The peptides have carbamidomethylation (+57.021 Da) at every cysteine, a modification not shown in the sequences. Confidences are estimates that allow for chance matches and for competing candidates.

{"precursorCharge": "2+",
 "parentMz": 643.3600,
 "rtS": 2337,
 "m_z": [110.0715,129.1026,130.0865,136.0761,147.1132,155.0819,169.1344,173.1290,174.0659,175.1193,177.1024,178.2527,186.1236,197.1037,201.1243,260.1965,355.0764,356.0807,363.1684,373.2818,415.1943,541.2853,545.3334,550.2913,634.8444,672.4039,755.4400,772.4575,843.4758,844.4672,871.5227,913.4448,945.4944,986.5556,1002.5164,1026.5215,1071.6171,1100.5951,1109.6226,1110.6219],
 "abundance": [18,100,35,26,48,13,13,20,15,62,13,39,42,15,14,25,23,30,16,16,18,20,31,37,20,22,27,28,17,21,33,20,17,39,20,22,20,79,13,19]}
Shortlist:
1. GKNDVQVGDILK (prob. 0.99)
PTMs: none
Formula: C55H96N16O19
Mass error: +1.3 ppm
Bonds covered: 8 of 11
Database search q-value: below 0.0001
Observed mass: 1284.705 Da
Order not fixed by the main ion series: G1-K2, Q6-V7, G8-D9
Peak labels: 129.1026 = y1-H2O+, 130.0865 = y1-NH3+, 147.1132 = y1+, 186.1236 = b2+, 260.1965 = y2+, 373.2818 = y3+, 415.1943 = b4+, 545.3334 = y5+, 634.8444 = precursor-NH3++, 755.4400 = y7-NH3+, 772.4575 = y7+, 871.5227 = y8+, 913.4448 = b9+, 986.5556 = y9+, 1026.5215 = b10+, 1100.5951 = y10+

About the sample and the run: This sample is of Moorella thermoacetica ATCC 39073 origin. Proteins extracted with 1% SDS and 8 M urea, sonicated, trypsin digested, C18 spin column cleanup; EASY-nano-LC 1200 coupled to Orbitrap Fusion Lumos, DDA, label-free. Sample conditions: strain: ATCC 39073. Proteins were cut into peptides with trypsin. Spectra were acquired by HCD fragmentation; the instrument was Orbitrap Fusion Lumos.